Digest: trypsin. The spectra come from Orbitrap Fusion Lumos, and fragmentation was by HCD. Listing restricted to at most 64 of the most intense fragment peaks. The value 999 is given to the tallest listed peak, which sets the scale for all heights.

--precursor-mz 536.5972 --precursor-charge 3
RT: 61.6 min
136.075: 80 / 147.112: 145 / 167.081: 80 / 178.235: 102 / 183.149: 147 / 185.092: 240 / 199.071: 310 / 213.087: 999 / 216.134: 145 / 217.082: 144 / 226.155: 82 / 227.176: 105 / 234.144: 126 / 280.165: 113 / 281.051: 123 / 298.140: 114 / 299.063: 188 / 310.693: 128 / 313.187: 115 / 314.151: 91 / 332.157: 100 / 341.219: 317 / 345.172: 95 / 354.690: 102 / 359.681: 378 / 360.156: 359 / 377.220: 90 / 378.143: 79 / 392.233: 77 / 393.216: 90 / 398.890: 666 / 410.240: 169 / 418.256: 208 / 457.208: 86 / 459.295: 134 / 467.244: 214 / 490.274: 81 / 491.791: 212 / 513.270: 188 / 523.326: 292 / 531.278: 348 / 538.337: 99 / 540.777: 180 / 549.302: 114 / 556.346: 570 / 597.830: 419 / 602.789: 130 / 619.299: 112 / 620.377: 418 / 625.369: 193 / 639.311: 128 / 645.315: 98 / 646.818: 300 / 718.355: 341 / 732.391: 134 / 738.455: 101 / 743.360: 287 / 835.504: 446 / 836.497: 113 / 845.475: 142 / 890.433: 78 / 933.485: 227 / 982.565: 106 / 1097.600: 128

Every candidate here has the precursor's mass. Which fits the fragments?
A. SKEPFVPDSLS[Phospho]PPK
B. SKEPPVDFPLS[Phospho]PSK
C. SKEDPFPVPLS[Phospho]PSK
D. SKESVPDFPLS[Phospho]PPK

SKESVPDFPLS[Phospho]PPK, listed as D.

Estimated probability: 99%
Annotation:
| m/z | ion |
|---|---|
| 147.11 | y1+ |
| 216.13 | b2+ |
| 226.16 | y2-H2O+ |
| 310.69 | y6-H3PO4++ |
| 341.22 | y3+ |
| 345.17 | b3+ |
| 359.68 | y6++ |
| 360.16 | PDF internal |
| 378.14 | PLS[Phospho] internal |
| 410.24 | y4-H3PO4+ |
| 457.21 | PDFP internal |
| 490.27 | y9-H3PO4++ |
| 513.27 | b5-H2O+ |
| 523.33 | y5-H3PO4+ |
| 531.28 | b5+ |
| 620.38 | y6-H3PO4+ |
| 718.36 | y6+ |
| 743.36 | b7+ |
| 890.43 | b8+ |